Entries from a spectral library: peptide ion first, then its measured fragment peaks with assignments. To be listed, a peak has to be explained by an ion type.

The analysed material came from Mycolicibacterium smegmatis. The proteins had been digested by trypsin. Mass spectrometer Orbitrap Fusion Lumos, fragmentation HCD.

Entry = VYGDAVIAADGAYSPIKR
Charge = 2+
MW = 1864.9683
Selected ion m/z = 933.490
 Product m/z    Abundance          Ion
======================================
     175.118           12           y1
     235.143            9           a2
     244.092            4 GDA internal
     263.138           10           b2
     284.196            9 AVI internal
     336.118           14 YGD internal
     343.160           18 GDAV internal
     379.159            5 GAYS internal
     407.155           16 YGDA internal
     435.186            9           b4
     478.228           16           a5
     506.223           31           b5
     513.348           17           y4
     577.297           13           a6
     600.380           12           y5
     605.291           26           b6
     631.347            6       y12^2+
     680.879            3       y13^2+
     716.397            7       y14^2+
     718.376            4           b7
     763.443           13           y6
     789.410            6           b8
     802.423            6       y16^2+
     834.481           10           y7
     891.500           55           y8
    1006.527           39           y9
    1077.564           64          y10
    1130.593            7       y11-18
    1131.578            4       y11-17
    1148.601          100          y11
    1261.684           79          y12
    1360.751           16          y13
    1431.798            5          y14
$$$$
Reliability: 99%